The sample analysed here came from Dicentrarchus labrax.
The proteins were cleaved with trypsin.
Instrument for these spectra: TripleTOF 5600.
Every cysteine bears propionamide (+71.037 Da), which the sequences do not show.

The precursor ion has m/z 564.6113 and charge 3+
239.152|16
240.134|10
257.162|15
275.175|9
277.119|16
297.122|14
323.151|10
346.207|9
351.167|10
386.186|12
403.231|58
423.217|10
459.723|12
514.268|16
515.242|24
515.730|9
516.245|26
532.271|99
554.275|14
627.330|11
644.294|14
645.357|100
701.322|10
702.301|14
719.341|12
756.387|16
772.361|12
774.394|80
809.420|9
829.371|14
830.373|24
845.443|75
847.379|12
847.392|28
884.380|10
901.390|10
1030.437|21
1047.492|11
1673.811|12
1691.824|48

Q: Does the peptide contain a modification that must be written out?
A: No, there is none to report.

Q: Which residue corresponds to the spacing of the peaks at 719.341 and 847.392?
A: Spacing 128.051 -> glutamine (Q), residue mass 128.059.

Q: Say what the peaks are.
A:
275.18 y_2 +QK
346.21 y_3 +A
403.23 y_4 +G
532.27 y_5 +E
645.36 y_6 +L
774.39 y_7 +E
845.44 y_8 +A
423.22 y_8²⁺
257.16 b_2 +QK
719.34 b_6
847.39 b_7 +Q
459.72 b_8²⁺ +A
1047.49 b_9 +E
514.27 y_5-H2O
515.24 y_5-NH3
756.39 y_7-H2O
239.15 b_2-H2O
240.13 b_2-NH3
516.25 b_4-NH3
644.29 b_5-H2O
323.15 b_5-NH3²⁺
701.32 b_6-H2O
702.30 b_6-NH3
351.17 b_6-H2O²⁺
829.37 b_7-H2O
830.37 b_7-NH3
901.39 b_8-NH3
1030.44 b_9-NH3
515.73 b_9-NH3²⁺
1691.82 parent
277.12 internal-FE

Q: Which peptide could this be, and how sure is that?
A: QKFEEGQAELEGAQK (secure, 99%)

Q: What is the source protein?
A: Myosin heavy chain, fast skeletal muscle (LOC127353475, A0A8P4GDD8), residues 1453 to 1467; it is shared, with other genes numbering 11.

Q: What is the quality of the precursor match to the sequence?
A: The computed m/z is 564.6127; the error is therefore -2.5 ppm.